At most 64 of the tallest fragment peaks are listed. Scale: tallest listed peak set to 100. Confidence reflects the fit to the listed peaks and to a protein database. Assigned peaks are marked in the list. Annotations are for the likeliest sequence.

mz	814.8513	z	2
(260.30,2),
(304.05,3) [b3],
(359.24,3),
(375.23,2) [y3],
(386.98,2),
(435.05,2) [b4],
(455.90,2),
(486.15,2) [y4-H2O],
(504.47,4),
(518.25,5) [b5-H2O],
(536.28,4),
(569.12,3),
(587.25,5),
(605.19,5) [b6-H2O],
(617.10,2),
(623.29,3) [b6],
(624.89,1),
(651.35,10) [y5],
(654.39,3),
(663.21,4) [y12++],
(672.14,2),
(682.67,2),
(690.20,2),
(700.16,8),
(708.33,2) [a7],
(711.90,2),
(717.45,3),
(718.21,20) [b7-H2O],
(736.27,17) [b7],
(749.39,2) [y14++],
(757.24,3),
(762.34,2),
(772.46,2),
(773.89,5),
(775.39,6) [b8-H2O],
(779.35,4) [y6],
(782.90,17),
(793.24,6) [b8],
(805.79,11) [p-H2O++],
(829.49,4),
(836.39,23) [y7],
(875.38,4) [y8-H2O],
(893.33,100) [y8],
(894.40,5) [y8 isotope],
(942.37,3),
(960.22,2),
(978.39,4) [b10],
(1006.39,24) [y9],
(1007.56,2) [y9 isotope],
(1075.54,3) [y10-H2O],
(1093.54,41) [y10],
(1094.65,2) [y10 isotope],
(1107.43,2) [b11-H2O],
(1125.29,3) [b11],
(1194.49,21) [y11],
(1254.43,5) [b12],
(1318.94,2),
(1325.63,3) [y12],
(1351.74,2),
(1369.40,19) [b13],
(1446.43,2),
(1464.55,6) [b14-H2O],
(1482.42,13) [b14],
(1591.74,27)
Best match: MGDMTSLGGQM(+15.99)EDLK
ID confidence: 99%
Modified residues: oxidation on M11
Chemical formula: C64H109N17O26S3
Theoretical neutral mass: 1627.6892 Da
Error: -0.7 ppm
From protein: Spider silk-constituting element SpiCE-NMa1 (SpiCE-NMa1, A0A8X6WFD3)
Location: 126-140
Protein's organism: Trichonephila clavipes

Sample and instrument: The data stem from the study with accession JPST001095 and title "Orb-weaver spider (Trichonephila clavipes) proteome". Species sampled: Trichonephila clavipes. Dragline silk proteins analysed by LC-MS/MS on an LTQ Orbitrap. Sample details: material: dragline silk. enzyme=trypsin. Instrument | LTQ Orbitrap. Low-resolution MS/MS; allow 0.5 m/z on fragment masses.